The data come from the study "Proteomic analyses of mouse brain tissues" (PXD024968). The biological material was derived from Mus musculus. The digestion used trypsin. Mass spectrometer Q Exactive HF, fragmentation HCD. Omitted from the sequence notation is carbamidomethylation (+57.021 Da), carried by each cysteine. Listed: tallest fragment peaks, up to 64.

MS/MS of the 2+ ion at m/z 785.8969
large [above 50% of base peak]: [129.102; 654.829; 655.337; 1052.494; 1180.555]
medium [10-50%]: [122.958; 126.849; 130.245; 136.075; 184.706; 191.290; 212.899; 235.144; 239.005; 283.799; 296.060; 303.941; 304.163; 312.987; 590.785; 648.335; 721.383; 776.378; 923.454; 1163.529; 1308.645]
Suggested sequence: YVKQEFQSKEER
Chance of being right: 99%
Precursor mass error: +0.3 ppm
Cleavages seen: 7 of 11
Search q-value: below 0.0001
Source protein: Titin (Ttn, A2ASS6)
Position in protein: 33678-33689
Organism: Mus musculus
Neutral mass: 1569.779 Da
Order not shown by the fragments: Y1-V2, S8-E10, E11-R12
Peaks accounted for:
y_2: 304.163
y_6: 776.378
y_8: 1052.494
y_9: 1180.555
y_9^2: 590.785
y_10: 1308.645
y_10^2: 654.829
b_5: 648.335
b_7: 923.454
y_9-NH3: 1163.529
a_2: 235.144
imm Y: 136.075
y_10^2+i: 655.337